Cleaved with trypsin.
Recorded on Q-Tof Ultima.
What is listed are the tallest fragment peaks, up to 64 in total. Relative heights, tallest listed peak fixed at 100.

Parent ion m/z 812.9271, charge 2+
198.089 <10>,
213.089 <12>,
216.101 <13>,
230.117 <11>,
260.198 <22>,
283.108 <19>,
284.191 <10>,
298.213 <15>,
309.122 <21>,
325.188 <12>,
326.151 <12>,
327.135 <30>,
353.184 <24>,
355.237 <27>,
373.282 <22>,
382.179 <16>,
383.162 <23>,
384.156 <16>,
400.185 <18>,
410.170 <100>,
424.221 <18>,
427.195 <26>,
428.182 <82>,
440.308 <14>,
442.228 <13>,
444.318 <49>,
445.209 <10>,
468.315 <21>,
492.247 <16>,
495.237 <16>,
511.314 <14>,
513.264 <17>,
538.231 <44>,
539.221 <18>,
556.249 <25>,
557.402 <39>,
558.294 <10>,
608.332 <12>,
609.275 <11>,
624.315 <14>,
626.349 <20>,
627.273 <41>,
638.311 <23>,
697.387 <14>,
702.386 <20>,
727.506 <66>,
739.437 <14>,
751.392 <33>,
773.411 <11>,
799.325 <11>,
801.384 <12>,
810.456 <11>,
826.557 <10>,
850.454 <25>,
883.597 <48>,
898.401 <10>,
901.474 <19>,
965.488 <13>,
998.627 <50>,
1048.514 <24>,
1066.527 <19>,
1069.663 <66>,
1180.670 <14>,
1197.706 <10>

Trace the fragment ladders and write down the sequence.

The neutral mass is 1623.840 Da for the 2+ precursor at m/z 812.9271.

The y ladder begins at 19.018 (water plus a proton) and is read from the C-terminus:
y2 260.198: +241.180 = a gap that may be K + L/I (this step gives no order)
y3 373.282: +113.084 = L/I
y4 444.318: +71.036 = A
y5 557.402: +113.084 = L/I
y7 727.506: +170.104 = a gap that may be A + V, or G + L/I (this step gives no order)
y? 883.597: +156.091 = a gap that may be R, or G + V (this step gives no order)
y? 998.627: +115.030 = D
y? 1069.663: +71.036 = A
y? 1197.706: +128.043 = Q
Beyond the last y ion, up to the whole peptide (MH+): 427.14 = a gap that this step does not resolve

b-ion ladder, read starting at the N-terminus, from a single proton (1.007):
b2 213.089: +212.082 = a gap that may be D + P (this step gives no order)
b3 327.135: +114.046 = N
b4 428.182: +101.047 = T
b6 627.273: +199.091 = a gap that may be A + Q (this step gives no order)
b8 799.325: +172.052 = a gap that may be D + G (this step gives no order)
b9 898.401: +99.076 = V

Given the precursor mass, the b ion at 799.325 and the y ion at 883.597 break bonds that are 57.07 apart: G

Reading, N- to C-terminus: <212.082>NTQADGV<170.104>LAL<241.180> (unresolved stretches are given as masses). L is written for L/I.

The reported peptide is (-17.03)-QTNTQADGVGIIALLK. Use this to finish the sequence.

212.082: (-17.03)-QT, 212.080 by calculation
170.104: GI, 170.106 by calculation
241.180: LK, 241.179 by calculation
The peptide's calculated mass is 1623.883 Da.

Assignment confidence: confident
Assignments: internal TN-H2O 198.089, b2 213.089, internal TN 216.101, y2 260.198, internal IIA 298.213, b3-H2O 309.122, b3 327.135, internal GIIA 355.237, y3 373.282, a4 400.185, b4-H2O 410.170, b4 428.182, y4 444.318, internal TNTQ 445.209, b5-H2O 538.231, y5 557.402, b6 627.273, y7 727.506, b8 799.325, y9 883.597, b9 898.401, y10 998.627, y11 1069.663, y12 1197.706